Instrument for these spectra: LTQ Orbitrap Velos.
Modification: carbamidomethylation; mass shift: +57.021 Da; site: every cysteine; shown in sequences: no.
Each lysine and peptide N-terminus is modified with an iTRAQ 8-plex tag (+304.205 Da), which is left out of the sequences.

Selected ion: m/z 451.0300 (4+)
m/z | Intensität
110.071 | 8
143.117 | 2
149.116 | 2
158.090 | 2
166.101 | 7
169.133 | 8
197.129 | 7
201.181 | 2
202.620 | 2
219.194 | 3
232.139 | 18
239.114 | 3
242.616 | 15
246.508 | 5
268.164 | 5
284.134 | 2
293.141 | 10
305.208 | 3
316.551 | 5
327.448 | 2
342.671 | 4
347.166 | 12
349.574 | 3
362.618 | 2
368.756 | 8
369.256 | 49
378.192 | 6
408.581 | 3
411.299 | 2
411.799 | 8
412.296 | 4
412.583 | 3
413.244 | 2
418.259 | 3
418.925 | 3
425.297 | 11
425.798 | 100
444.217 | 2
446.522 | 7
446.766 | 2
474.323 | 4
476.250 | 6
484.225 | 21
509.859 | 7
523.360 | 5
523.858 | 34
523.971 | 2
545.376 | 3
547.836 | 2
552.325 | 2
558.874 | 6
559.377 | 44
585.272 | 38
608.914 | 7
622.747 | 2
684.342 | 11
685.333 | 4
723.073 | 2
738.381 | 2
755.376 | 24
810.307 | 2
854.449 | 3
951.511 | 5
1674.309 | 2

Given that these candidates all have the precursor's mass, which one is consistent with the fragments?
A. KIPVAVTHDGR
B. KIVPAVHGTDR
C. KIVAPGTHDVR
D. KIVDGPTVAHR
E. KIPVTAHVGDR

Select A (KIPVAVTHDGR).

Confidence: 0.90
Peaks accounted for:
- H immonium, 110.071
- y1-NH3+, 158.090
- internal PV-CO, 169.133
- internal PV, 197.129
- y2+, 232.139
- internal TH, 239.114
- y4++, 242.616
- internal PVA, 268.164
- y5-H2O++, 284.134
- y5++, 293.141
- intact tag, 305.208
- y6++, 342.671
- y3+, 347.166
- b1++, 369.256
- y7++, 378.192
- b2++, 425.798
- precursor-H2O++++, 446.522
- precursor-NH3++++, 446.766
- b3++, 474.323
- y9++, 476.250
- y4+, 484.225
- b4++, 523.858
- b5++, 559.377
- y5+, 585.272
- b6++, 608.914
- y6+, 684.342
- y7+, 755.376
- y8+, 854.449
- y9+, 951.511